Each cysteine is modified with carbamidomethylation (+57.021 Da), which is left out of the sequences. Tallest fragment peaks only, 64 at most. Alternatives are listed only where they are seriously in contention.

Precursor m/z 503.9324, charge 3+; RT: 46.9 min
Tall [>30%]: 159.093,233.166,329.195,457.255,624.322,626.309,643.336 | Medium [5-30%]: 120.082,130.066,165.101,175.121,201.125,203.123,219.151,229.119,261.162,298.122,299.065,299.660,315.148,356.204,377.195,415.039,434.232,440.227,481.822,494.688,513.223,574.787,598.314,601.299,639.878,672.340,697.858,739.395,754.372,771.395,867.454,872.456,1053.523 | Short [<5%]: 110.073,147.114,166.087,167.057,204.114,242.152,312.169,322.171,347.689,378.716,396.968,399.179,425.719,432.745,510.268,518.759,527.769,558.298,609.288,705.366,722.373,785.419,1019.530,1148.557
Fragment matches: 175.121 y1; 329.195 y3; 165.101 y3²⁺; 457.255 y4; 643.336 y5; 322.171 y5²⁺; 771.395 y6; 399.179 b3; 513.223 b4; 626.309 b5; 739.395 b6; 867.454 b7; 434.232 b7²⁺; 312.169 y3-NH3; 440.227 y4-NH3; 754.372 y6-NH3; 609.288 b5-NH3; 722.373 b6-NH3; 425.719 b7-NH3²⁺; 518.759 b8-NH3²⁺; 598.314 a5; 242.152 internal LQ; 315.148 internal QW; 110.073 H immonium; 120.082 F immonium; 159.093 W immonium
Interpretation: NFHNILQWQPGR 0.99
Mods: none
Formula: C69H100N22O17
Theoretical neutral mass: 1508.7637 Da
Precursor mass error: +7.7 ppm
Share of listed intensity explained: 59%
Bonds covered: 8 of 11
Source protein: Interleukin-22 receptor subunit alpha-2 (IL22RA2, Q969J5)
Residues the ladder does not order: N1-H3, P10-G11

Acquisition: This one is from Homo sapiens. Digestion: trypsin. The spectra were recorded with HCD fragmentation.